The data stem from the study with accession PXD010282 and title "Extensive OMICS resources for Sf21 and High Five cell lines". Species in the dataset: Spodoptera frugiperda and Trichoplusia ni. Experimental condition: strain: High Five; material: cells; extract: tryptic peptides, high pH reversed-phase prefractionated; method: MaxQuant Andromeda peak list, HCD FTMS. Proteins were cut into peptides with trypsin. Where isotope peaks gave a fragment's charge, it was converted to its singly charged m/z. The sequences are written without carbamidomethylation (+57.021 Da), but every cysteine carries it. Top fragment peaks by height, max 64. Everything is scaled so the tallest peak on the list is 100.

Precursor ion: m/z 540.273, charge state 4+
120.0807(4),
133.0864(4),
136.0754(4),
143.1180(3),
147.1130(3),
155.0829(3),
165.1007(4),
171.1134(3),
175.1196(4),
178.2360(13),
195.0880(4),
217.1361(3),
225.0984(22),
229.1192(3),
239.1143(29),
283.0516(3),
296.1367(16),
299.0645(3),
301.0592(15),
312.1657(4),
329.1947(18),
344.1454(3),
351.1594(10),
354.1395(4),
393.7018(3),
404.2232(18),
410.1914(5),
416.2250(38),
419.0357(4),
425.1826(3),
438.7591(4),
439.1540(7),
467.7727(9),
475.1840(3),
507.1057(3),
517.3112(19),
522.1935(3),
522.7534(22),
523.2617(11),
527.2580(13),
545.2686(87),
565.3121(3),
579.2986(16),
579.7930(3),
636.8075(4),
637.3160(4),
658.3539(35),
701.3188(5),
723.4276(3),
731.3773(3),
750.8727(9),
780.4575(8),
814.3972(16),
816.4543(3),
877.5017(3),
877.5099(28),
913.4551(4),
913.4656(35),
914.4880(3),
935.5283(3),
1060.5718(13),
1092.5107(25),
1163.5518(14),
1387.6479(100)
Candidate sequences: {"SHAPGNHIVMIDDLLESPGR": "99%"}
Elemental formula: C92H148N28O30S; Calculated mass: 2157.0637 Da; Explained intensity: 61%; From protein: YLP motif-containing protein 1 (LOC113495584, A0A7E5VPE4); Location: 782-801; Residues whose order the peaks leave open: S1-H2, P4-H7, P18-G19
Ions assigned: 155.0829 (int. PG), 165.1007 (y3^2), 175.1196 (y1), 225.0984 (b2), 229.1192 (int. ID), 296.1367 (b3), 312.1657 (y3-17), 329.1947 (y3), 344.1454 (int. IDD), 351.1594 (b7^2), 416.2250 (y4), 475.1840 (int. MIDD), 522.7534 (b10^2), 527.2580 (y5-18), 545.2686 (y5), 579.2986 (b11^2), 636.8075 (b12^2), 658.3539 (y6), 701.3188 (b7), 750.8727 (b14^2), 814.3972 (b8), 913.4656 (b9), 1387.6479 (b13)